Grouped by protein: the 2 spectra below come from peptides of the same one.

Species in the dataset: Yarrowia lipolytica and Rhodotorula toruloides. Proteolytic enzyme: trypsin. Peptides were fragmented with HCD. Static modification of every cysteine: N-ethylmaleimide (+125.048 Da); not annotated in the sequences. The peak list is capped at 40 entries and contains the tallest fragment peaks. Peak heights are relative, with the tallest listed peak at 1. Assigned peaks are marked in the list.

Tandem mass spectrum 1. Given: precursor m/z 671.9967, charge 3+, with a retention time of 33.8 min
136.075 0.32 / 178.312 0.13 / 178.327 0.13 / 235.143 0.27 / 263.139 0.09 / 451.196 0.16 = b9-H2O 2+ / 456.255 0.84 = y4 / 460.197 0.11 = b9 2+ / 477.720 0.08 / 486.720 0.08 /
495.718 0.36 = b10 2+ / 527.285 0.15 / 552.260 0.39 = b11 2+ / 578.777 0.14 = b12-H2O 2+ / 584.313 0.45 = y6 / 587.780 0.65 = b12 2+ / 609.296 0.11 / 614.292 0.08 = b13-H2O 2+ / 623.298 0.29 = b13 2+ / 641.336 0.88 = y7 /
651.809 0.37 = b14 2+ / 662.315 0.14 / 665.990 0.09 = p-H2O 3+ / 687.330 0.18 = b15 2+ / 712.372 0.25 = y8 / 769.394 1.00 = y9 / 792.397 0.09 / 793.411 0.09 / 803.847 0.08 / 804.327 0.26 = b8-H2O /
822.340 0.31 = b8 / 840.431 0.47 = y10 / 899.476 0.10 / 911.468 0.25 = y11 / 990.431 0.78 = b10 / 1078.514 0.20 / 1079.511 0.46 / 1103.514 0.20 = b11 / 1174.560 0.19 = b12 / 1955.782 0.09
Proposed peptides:
1. RASMDSSSPALAAGAGGAPPSR - confident, 99%

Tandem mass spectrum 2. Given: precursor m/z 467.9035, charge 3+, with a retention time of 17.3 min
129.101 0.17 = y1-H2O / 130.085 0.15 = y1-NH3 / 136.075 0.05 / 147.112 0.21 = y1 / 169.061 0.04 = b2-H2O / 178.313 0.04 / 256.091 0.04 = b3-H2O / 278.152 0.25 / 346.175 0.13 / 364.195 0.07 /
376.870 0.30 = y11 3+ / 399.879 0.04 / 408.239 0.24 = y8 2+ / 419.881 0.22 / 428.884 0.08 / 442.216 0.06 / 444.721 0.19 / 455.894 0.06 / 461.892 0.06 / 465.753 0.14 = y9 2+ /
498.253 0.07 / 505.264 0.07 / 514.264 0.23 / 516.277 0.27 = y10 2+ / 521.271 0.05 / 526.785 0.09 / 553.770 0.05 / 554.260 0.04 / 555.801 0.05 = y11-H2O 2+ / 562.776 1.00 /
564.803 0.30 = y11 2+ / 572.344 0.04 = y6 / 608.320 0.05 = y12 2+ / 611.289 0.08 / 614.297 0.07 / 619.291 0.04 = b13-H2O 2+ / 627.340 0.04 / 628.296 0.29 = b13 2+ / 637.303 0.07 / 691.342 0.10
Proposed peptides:
1. EGSPTDSRPGTAVK - confident, 99%

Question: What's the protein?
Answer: BY PROTMAP: gi|342319977|gb|EGU11922.1| putative Telomere maintenance protein [Rhodotorula glutinis ATCC 204091] (FGENESH: predicted gene_9.99, A0A0K3CJQ7, Rhodotorula toruloides).

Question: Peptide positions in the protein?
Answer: EGSPTDSRPGTAVK (592-605), RASMDSSSPALAAGAGGAPPSR (1017-1038).

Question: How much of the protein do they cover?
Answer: Coverage 3% (36/1050 residues).